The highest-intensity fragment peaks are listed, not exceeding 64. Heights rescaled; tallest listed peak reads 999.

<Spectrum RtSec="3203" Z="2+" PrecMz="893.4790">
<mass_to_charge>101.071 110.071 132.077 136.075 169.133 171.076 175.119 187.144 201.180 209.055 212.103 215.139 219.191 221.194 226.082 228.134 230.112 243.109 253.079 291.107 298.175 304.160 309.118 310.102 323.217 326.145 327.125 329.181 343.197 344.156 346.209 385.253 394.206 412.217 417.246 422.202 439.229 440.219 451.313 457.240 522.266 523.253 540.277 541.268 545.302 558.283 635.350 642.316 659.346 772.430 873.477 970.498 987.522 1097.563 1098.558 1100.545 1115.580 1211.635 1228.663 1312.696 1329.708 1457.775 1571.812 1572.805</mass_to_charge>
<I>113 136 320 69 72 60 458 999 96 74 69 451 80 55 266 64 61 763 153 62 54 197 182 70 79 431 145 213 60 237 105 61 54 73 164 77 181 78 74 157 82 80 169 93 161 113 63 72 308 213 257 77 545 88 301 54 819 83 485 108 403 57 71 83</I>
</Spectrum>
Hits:
  TINQTIQNTLNQLER: 0.99
Elemental formula: C74H128N24O27 | Protein: Uncharacterized protein (C7M84_018231, A0A423SHX4) | Position in protein: 205-219 | Order not shown by the fragments: T1-I2
Ion assignments:
187.144,a2
1115.580,y9
243.109,int(NQ)
987.522,y8
1228.663,y10
175.119,y1
215.139,b2
326.145,int(NQT-18)
1329.708,y11
659.346,y5
1098.558,y9-17
873.477,y7
344.156,int(NQT)
772.430,y6
329.181,b3
304.160,y2
439.229,b4-18
540.277,b5-18
417.246,y3
545.302,y4
457.240,b4
101.071,Imm-Q
558.283,b5
1097.563,y9-18
1572.805,y13 isotope
1211.635,y10-17
970.498,y8-17
642.316,y5-17
1571.812,y13
212.103,int(QT-18)
228.134,int(IN)
230.112,int(QT)
343.197,int(QTI)
1457.775,y12

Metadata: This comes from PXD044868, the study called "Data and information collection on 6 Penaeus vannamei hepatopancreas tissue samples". Organism of origin: Penaeus vannamei. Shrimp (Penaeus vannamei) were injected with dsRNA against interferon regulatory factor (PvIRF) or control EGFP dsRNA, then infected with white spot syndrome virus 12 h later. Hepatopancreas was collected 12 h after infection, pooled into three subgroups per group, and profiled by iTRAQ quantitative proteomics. Experimental condition: material: hepatopancreas; treatment: white spot syndrome virus infection; time: 12 h post infection. The digesting enzyme was trypsin. The mass spectrometer was Q Exactive HF.